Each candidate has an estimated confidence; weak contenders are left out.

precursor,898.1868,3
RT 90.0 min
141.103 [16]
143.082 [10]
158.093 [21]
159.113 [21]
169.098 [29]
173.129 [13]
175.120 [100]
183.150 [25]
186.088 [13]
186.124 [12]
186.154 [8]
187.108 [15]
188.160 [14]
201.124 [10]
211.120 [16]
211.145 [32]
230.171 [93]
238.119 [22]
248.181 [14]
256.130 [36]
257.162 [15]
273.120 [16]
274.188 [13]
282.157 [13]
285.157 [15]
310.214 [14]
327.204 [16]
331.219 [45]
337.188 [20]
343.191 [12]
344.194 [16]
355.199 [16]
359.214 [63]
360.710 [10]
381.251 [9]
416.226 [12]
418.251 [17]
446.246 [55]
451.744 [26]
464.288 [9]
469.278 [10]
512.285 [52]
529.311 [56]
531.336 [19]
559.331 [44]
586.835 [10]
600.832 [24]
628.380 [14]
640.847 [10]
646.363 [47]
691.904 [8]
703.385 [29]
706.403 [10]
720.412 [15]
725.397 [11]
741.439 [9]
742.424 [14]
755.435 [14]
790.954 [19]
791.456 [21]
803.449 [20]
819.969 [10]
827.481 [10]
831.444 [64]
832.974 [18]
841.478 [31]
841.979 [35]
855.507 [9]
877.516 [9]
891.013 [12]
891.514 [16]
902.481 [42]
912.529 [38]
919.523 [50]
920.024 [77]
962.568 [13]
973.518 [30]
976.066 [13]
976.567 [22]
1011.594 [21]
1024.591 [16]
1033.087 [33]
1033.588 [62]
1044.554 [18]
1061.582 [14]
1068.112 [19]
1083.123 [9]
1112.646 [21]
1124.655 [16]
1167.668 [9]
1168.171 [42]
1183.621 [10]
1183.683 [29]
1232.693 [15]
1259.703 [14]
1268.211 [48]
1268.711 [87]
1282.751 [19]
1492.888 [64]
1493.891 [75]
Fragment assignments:
  141.103 internal PA-CO
  143.082 internal AA
  158.093 y1-NH3
  159.113 internal SV-CO
  169.098 internal PA
  173.129 internal SL-CO
  175.120 y1
  183.150 internal PL-CO
  186.088 internal GQ
  187.108 internal SV
  201.124 internal SL
  211.145 internal PL
  230.171 tag ion
  238.119 internal PAS-H2O
  256.130 internal PAS
  257.162 y2-NH3
  273.120 internal SGQ
  274.188 y2
  285.157 internal GLN
  310.214 internal PLV
  327.204 internal LNV
  331.219 a1
  344.194 y3-NH3
  355.199 internal VPAS
  359.214 b1
  381.251 internal PLVA
  418.251 a2
  446.246 b2
  512.285 y5-NH3
  529.311 y5
  531.336 a3
  559.331 b3
  600.832 b10++
  628.380 y6
  640.847 b11-NH3++
  646.363 b4
  703.385 b5
  725.397 y7-NH3
  742.424 y7
  755.435 b13++
  790.954 b14++
  791.456 b14++ isotope
  803.449 a6
  831.444 b6
  841.478 b15++
  841.979 b15++ isotope
  855.507 y8
  891.013 b16++
  891.514 b16++ isotope
  902.481 b7
  912.529 y9
  919.523 b17++
  920.024 b17++ isotope
  973.518 b8
  976.066 b18++
  976.567 b18++ isotope
  1011.594 y10
  1033.087 b19++
  1033.588 b19++ isotope
  1044.554 b9
  1112.646 y11
  1167.668 y24++
  1183.621 b10-NH3
  1183.683 y12
  1282.751 y13
  1492.888 y15
  1493.891 y15 isotope
Plausible peptides:
1) [TMT6plex]-ESLSGQAAARPLVATVGLNVPASVR	99%
Chemical formula: C114[13C]4H203N34[15N]O36
Calculated mass: 2691.5235 Da
Explained intensity: 78%

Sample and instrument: The sample was taken from Mus musculus. Triton X-100 insoluble spinal cord fraction, EasyPep trypsin/Lys-C digestion, TMT labelling, pooled, high-pH reversed-phase fractionation into 8 fractions, 135 min nanoLC gradient, Orbitrap Fusion Lumos, MS2 at 50k resolution. Experimental condition: material: spinal cord, Triton X-100 insoluble fraction; extract: 0.5% Triton X-100 insoluble fraction. The proteins had been digested by trypsin. Instrument of acquisition: Orbitrap Fusion Lumos.